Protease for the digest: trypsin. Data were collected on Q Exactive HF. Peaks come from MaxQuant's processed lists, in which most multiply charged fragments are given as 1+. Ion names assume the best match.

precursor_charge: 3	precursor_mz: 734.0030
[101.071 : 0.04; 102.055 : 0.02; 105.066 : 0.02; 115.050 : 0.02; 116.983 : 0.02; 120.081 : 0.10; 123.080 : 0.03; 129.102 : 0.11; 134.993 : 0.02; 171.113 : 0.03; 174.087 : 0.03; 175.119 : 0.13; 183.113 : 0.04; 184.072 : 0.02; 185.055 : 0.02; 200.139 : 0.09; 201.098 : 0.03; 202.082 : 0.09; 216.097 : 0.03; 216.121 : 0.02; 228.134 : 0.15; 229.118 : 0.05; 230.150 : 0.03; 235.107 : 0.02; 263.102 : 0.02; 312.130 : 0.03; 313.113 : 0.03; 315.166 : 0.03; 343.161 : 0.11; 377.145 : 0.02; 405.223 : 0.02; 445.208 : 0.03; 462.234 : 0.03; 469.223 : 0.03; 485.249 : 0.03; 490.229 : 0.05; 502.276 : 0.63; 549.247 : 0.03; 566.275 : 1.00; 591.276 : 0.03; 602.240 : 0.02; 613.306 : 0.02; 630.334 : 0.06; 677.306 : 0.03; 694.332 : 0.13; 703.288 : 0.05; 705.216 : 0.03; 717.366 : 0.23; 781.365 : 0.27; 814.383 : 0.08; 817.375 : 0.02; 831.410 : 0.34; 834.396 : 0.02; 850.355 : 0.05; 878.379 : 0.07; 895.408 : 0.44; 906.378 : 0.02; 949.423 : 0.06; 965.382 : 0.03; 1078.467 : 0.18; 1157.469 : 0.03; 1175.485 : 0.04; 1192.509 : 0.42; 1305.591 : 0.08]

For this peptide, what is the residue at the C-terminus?
That is arginine (R).

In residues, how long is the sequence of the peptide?
19 residues long.

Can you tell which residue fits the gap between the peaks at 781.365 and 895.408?
Delta = 114.043; match: asparagine (N) (residue mass 114.043).

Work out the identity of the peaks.
  175.12 y1
  469.22 y3
  566.28 y4
  694.33 y5
  781.37 y6
  895.41 y7
  115.05 b2
  228.13 b3
  343.16 b4
  490.23 b5
  591.28 b6
  834.40 b8
  949.42 b9
  1078.47 b10
  1192.51 b11
  1305.59 b12
  405.22 y3-CH4SO
  502.28 y4-CH4SO
  549.25 y4-NH3
  630.33 y5-CH4SO
  677.31 y5-NH3
  717.37 y6-CH4SO
  831.41 y7-CH4SO
  878.38 y7-NH3
  817.38 b8-NH3
  1175.49 b11-NH3
  200.14 a3
  315.17 a4
  462.23 a5
  171.11 internal GL
  174.09 internal NS-CO
  184.07 internal NS-H2O
  202.08 internal NS
  216.10 internal SQ
  229.12 internal LD
  230.15 internal TK
  235.11 internal DF-CO
  263.10 internal DF
  101.07 imm. Q
  102.06 imm. E
  120.08 imm. F

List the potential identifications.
{"GGLDFTKDDENINSQPFM[Oxidation]R": "99%"}